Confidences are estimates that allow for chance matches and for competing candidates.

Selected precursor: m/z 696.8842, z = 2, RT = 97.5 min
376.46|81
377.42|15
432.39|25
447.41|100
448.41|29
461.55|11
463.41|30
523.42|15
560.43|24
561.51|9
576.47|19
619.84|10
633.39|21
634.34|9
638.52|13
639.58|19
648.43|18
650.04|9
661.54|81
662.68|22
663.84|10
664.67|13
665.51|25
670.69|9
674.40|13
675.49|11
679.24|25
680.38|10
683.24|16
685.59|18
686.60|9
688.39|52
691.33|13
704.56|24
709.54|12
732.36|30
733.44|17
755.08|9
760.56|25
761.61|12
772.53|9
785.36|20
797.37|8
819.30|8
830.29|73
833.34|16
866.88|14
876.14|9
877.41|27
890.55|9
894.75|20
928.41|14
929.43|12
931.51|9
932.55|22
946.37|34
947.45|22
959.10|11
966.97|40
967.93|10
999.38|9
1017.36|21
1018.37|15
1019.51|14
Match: M[Oxidation]QEDLVTLAK[TMT6plex]
Posterior probability: 99%
Elemental formula: C57[13C]4H106N13[15N]O20S
Bond coverage: 5 of 9
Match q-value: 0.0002
Protein: Voltage-dependent calcium channel subunit alpha-2/delta-1 (Cacna2d1, O08532)
Location: 40-49
Species: Mus musculus
Measured neutral mass: 1391.754 Da
Stretches of unproven order: M1-L5
Explained peaks: 376.46 y1 | 377.42 y1 isotope | 447.41 y2 | 448.41 y2 isotope | 560.43 y3 | 561.51 y3 isotope | 633.39 b5 | 634.34 b5 isotope | 661.54 y4 | 662.68 y4 isotope | 732.36 b6 | 733.44 b6 isotope | 760.56 y5 | 761.61 y5 isotope | 833.34 b7 | 928.41 b8-H2O | 946.37 b8 | 947.45 b8 isotope

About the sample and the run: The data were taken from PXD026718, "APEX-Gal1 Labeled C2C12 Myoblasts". Sample species: Mus musculus. Sample conditions: strain: C2C12; material: myoblast cells; treatment: APEX-galectin-1 proximity labeling; extract: streptavidin enrichment of biotinylated proteins. Proteins were proteolysed with trypsin. Acquisition details: instrument Orbitrap Fusion, fragmentation CID. Fragment tolerance: 0.5 m/z.